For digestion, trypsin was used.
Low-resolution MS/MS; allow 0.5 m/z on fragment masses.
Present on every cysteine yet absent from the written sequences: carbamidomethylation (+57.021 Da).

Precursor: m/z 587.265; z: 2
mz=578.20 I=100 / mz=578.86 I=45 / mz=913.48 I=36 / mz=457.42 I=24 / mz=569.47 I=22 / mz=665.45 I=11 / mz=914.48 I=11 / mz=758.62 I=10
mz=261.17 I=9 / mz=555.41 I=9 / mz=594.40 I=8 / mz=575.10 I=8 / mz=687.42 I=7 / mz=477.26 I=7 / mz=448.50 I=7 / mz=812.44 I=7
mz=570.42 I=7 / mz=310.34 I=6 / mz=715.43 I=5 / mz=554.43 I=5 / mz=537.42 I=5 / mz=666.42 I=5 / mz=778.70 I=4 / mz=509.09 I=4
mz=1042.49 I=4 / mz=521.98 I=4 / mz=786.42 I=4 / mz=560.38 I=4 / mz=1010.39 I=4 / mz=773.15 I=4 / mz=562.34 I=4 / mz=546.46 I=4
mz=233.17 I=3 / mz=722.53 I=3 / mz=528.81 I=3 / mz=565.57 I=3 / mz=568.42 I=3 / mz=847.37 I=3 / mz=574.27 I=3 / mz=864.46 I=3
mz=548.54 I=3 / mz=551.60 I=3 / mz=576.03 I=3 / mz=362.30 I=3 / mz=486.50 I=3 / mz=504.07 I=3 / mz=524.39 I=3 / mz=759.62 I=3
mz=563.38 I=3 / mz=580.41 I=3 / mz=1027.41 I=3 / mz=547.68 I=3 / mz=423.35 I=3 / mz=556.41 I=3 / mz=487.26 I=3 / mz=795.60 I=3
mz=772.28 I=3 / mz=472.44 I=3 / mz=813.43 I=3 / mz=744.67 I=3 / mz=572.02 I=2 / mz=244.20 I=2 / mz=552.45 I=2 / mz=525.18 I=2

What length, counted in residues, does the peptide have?
Its length is 10 residues.

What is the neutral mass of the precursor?
Mass (neutral) 1172.515 Da, computed as (m/z − 1.00728) × 2.

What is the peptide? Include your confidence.
METM[Oxidation]AGNLYK (confident)

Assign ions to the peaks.
233.17 [a2] | 261.17 [b2] | 310.34 [y2] | 362.30 [b3] | 423.35 [y3] | 457.42 [y8++] | 537.42 [y4] | 562.34 [b5-H2O] | 578.20 [p-H2O++] | 580.41 [b5] | 594.40 [y5] | 665.45 [y6] | 666.42 [y6 isotope] | 812.44 [y7] | 813.43 [y7 isotope] | 847.37 [b8-NH3] | 864.46 [b8] | 913.48 [y8] | 914.48 [y8 isotope] | 1010.39 [b9-NH3] | 1027.41 [b9] | 1042.49 [y9]

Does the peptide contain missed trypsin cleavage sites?
There are none.

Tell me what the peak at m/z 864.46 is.
m/z: 864.46 | Ion: b8 | Description: the first 8 residues (METMAGNL), charge 1+

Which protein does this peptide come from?
pyruvate dehydrogenase (acetyl-transferring) (CGI_10004181, K1QI11), residues 73 to 82 (not unique: other genes encoding it, 3).